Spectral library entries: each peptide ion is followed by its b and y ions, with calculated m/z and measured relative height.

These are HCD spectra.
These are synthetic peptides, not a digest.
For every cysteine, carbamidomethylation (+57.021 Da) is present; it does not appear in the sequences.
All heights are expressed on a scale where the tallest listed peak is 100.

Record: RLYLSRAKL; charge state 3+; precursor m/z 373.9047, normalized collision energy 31
132.102	37	y1
260.197	10	y2
270.192	72	b2
395.240	58	b6++
425.761	4	y7++
430.759	33	b7++
433.256	100	b3
494.806	77	b8++
546.340	14	b4
574.367	56	y5
633.372	12	b5
687.451	19	y6
850.515	14	y7
860.510	3	b7

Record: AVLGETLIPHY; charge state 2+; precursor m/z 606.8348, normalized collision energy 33
171.113	34	b2
284.197	4	b3
319.140	16	y2
341.218	2	b4
416.193	100	y3
470.261	1	b5
521.782	1	y9++
529.277	11	y4
642.361	4	y5
743.409	9	y6
872.451	4	y7
929.473	22	y8
1042.557	12	y9

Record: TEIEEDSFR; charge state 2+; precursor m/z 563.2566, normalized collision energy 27
175.119	2	y1
231.098	100	b2
322.187	2	y2
344.182	12	b3
409.219	9	y3
448.211	16	y7++
473.224	4	b4
524.246	14	y4
653.289	34	y5
782.332	71	y6
895.416	96	y7
1024.458	3	y8

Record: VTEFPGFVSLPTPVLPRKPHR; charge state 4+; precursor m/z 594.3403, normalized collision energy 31
175.119	6	y1
201.123	6	b2
330.166	2	b3
367.233	3	y9+++
433.267	3	y11+++
452.285	1	y7++
477.234	3	b4
537.326	1	y4
550.346	20	y9++
600.870	5	y10++
631.309	5	b6
633.376	1	y17+++
649.396	100	y11++
705.938	6	y12++
749.454	24	y13++
778.377	9	b7
798.988	3	y14++
877.445	1	b8
949.560	2	y17++
964.477	1	b9

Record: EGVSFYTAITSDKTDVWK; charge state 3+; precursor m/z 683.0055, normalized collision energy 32
147.113	40	y1
187.071	66	b2
286.140	14	b3
333.192	42	y2
373.172	4	b4
388.719	2	y6++
432.261	19	y3
489.748	6	y8++
540.272	27	y9++
547.287	6	y4
596.814	29	y10++
632.333	40	y11++
648.335	15	y5
682.856	97	y12++
764.388	100	y13++
776.430	18	y6
837.922	26	y14++
881.438	43	y15++
891.457	13	y7
959.483	4	y17++
978.489	40	y8
1079.537	89	y9
1192.621	31	y10
1263.658	24	y11
1364.706	18	y12
1527.769	2	y13

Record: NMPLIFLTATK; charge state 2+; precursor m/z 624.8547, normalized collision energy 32
147.113	5	y1
246.091	16	b2
248.160	4	y2
319.198	5	y3
343.143	5	b3
420.245	15	y4
456.228	2	b4
502.313	52	y9++
533.329	13	y5
567.833	1	y10++
680.398	39	y6
793.482	54	y7
906.566	21	y8
1003.619	100	y9

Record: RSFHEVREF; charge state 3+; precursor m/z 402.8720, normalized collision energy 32
166.086	6	y1
244.140	15	b2
264.638	29	b4++
329.159	17	b5++
378.693	3	b6++
391.209	100	b3
408.704	13	y6++
451.230	13	y3
456.744	2	b7++
525.754	1	y8++
528.268	26	b4
550.298	60	y4
657.310	5	b5
679.341	77	y5
756.379	1	b6
816.400	5	y6

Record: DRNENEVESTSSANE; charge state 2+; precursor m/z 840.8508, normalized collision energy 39
148.060	13	y1
262.103	34	y2
272.135	8	b2
333.140	4	y3
386.178	5	b3
420.173	1	y4
429.191	5	b7++
493.712	4	b8++
515.221	16	b4
537.228	2	b9++
629.264	17	b5
758.306	100	b6
857.375	45	b7
986.417	48	b8
1073.449	12	b9
1174.497	4	b10
1261.529	3	b11
1348.561	2	b12

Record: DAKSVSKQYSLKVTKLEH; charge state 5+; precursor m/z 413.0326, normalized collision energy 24
156.077	100	y1
187.071	11	b2
363.711	22	y6++
398.203	33	y3
402.198	11	b4
427.758	33	y7++
484.300	11	y8++
491.952	22	y12+++
520.963	56	y13+++
527.816	22	y9++
582.996	33	y15+++
609.348	22	y10++
627.346	22	y5

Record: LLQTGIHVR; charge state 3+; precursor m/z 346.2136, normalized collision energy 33
175.119	75	y1
206.127	49	y3++
227.175	5	b2
262.669	6	y4++
274.187	50	y2
291.180	10	y5++
341.703	9	y6++
411.246	100	y3
524.330	17	y4
581.352	84	y5
682.399	91	y6
810.458	11	y7

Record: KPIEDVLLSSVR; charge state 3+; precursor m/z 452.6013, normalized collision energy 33
175.119	15	y1
224.629	1	y4++
226.155	3	b2
274.187	5	y2
281.171	2	y5++
339.239	5	b3
361.219	18	y3
448.251	100	y4
468.282	3	b4
561.336	71	y5
583.309	24	b5
674.420	11	y6
682.377	59	b6
795.461	29	b7
908.545	1	b8

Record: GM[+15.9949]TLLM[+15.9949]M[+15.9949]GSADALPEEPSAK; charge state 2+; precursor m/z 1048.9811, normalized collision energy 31
147.113	2	y1
205.064	6	b2
218.150	4	y2
305.182	3	y3
306.112	12	b3
402.235	52	y4
419.196	5	b4
531.277	10	y5
532.280	6	b5
660.320	2	y6
679.315	2	b6
757.373	100	y7
783.345	4	y15++
826.351	2	b7
870.457	10	y8
941.494	8	y9
1056.521	8	y10
1127.558	7	y11
1214.590	3	y12
1271.611	10	y13
1340.589	3	b13
1418.647	5	y14
1565.682	3	y15
1566.685	2	b15

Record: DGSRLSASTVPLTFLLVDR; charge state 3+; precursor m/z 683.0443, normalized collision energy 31
175.119	13	y1
290.146	4	y2
344.175	3	b7++
389.214	12	y3
438.215	2	b9++
487.749	2	b10++
502.298	20	y4
529.273	1	b5
536.275	3	b11++
537.321	40	y9++
592.817	1	b12++
615.382	17	y5
616.305	2	b6
687.342	7	b7
762.451	25	y6
774.374	5	b8
863.499	47	y7
875.422	45	b9
974.490	69	b10
976.583	13	y8
1073.635	100	y9
1184.627	2	b12
1285.675	1	b13